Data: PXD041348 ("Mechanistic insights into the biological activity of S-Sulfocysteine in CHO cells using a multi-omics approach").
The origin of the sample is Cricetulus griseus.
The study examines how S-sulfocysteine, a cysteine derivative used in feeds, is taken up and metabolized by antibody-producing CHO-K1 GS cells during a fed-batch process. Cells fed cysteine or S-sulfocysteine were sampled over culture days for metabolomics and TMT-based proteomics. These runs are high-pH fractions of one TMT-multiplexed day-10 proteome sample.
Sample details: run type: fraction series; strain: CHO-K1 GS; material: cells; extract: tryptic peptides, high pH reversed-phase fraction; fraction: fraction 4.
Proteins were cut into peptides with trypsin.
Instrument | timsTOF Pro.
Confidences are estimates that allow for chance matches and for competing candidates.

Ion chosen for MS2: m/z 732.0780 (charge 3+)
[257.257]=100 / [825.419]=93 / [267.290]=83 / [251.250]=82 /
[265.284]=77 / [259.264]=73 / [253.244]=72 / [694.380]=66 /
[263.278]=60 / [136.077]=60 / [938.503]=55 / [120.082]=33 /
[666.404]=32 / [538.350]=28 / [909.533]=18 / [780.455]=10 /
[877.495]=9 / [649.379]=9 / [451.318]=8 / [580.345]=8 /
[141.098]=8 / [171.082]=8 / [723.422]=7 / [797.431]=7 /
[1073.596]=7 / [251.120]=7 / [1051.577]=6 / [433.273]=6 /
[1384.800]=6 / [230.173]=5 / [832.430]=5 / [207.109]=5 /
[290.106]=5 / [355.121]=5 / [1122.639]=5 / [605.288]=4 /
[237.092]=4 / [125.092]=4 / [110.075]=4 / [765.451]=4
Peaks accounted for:
ion	m/z
y1 +K(+304.21)	451.318
y2 +S	538.350
y3 +Q	666.404
y6 +SGV	909.533
b1 +(+304.21)-Q	433.273
b2 +F	580.345
b4 +GG	694.380
b5 +M	825.419
b6 +L	938.503
b7 +L	1051.577
b8 +A	1122.639
y3-NH3	649.379
a5	797.431
F immonium	120.082
Y immonium	136.077
Ranked matches:
1. (+304.21)-QFGGMLLAYSGVQSK(+304.21), confident, 99%
Modified residues: a TMTpro tag on the N-terminus and a TMTpro tag on K15; Calculated monoisotopic mass: 2193.2113 Da; Mass error: +0.4 ppm; Source protein: Calcium uptake protein 1, mitochondrial (Micu1, A0A8C2QGM6); Protein positions: 334-348; Precursor neutral mass: 2193.212 Da; Order not fixed by the main ion series: S10-V12